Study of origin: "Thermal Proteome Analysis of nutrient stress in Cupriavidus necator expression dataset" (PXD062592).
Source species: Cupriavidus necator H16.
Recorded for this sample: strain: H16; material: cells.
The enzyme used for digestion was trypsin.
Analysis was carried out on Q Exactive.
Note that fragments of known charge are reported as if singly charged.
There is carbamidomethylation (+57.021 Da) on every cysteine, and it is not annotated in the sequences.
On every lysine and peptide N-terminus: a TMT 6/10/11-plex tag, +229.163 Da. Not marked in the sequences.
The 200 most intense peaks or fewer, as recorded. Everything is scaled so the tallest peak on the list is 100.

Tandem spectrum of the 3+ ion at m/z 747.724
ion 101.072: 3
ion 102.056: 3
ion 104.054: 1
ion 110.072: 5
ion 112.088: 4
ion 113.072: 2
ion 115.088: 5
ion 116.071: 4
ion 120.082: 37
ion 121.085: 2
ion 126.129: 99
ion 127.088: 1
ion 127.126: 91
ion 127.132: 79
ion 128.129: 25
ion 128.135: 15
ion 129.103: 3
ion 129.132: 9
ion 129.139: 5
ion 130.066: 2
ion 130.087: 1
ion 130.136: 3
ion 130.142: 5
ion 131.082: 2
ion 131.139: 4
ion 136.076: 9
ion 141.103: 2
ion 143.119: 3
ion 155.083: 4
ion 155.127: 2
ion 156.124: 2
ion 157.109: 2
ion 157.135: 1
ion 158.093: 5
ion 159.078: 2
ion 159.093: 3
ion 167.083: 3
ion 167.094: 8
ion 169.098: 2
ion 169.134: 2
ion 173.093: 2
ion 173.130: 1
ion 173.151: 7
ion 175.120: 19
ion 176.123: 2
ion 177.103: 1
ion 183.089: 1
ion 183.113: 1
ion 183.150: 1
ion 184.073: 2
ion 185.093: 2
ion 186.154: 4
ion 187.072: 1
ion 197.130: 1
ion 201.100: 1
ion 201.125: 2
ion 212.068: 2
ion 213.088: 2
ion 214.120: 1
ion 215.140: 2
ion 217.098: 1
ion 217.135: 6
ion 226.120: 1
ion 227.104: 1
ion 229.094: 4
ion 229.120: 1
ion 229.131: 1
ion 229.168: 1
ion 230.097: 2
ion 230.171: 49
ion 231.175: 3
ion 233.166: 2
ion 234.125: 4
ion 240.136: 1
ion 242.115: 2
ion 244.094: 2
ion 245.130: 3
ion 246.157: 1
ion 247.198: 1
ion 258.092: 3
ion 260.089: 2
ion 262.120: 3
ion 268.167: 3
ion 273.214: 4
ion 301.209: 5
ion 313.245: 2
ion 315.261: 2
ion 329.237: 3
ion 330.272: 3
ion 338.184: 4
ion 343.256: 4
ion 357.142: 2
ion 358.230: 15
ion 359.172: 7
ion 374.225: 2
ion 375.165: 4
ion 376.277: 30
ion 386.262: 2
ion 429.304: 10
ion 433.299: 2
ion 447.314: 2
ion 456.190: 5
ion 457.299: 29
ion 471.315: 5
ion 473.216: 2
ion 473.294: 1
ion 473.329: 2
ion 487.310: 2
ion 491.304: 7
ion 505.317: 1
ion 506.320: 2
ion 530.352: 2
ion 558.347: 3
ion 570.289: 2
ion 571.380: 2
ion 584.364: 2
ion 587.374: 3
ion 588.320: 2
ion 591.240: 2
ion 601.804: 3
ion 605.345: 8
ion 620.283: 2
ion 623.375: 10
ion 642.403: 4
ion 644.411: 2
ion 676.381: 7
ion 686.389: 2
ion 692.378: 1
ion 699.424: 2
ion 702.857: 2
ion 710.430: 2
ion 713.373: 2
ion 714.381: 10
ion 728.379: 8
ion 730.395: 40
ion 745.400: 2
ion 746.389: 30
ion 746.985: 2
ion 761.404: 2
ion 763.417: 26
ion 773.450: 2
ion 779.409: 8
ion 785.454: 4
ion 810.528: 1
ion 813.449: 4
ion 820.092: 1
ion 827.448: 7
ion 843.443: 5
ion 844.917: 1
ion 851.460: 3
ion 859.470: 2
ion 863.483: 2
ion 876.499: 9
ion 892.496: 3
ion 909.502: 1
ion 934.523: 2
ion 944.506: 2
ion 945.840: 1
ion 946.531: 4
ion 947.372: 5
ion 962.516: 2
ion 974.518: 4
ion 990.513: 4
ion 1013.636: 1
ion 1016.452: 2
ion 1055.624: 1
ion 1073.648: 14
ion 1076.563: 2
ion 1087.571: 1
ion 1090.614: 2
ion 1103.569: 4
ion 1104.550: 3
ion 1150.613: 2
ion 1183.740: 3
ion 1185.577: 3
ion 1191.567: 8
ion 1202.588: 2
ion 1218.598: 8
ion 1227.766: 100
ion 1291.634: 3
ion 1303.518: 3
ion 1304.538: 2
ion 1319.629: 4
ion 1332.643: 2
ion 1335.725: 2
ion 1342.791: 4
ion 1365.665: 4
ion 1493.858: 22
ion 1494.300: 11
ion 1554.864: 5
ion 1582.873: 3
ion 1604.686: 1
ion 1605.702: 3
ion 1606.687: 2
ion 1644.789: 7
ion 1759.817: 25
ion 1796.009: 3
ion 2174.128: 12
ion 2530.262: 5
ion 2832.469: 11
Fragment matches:
- y1, 376.277
- y2, 491.304
- y2²⁺, 246.157
- y3, 605.345
- y4, 676.381
- y5, 763.417
- y6, 876.499
- b1, 358.230
- b2, 471.315
- b3, 558.347
- b5, 730.395
- b6, 843.443
- b7, 990.513
- b8, 1104.550
- b9, 1218.598
- b10, 1365.665
- y2-H2O, 473.294
- y3-NH3, 588.320
- y5-H2O, 745.400
- y6-NH3, 859.470
- b5-NH3, 713.373
- a3, 530.352
- a7, 962.516
- a8, 1076.563
- internal SGD, 260.089
- internal P[+15.9949]FN, 375.165
- immonium Q, 101.072
- immonium F, 120.082
- intact tag, 230.171
- reporter ion, 126.129
- reporter ion, 127.126
- reporter ion, 127.132
- reporter ion, 128.129
- reporter ion, 128.135
- reporter ion, 129.132
- reporter ion, 129.139
- reporter ion, 130.136
- reporter ion, 130.142
- reporter ion, 131.139
- immonium F iso1, 121.085
- intact tag iso1, 231.175
Assignment: QLSGDP[+15.9949]FNNFISANDK (prob. 65%)
Observed mass: 2240.150 Da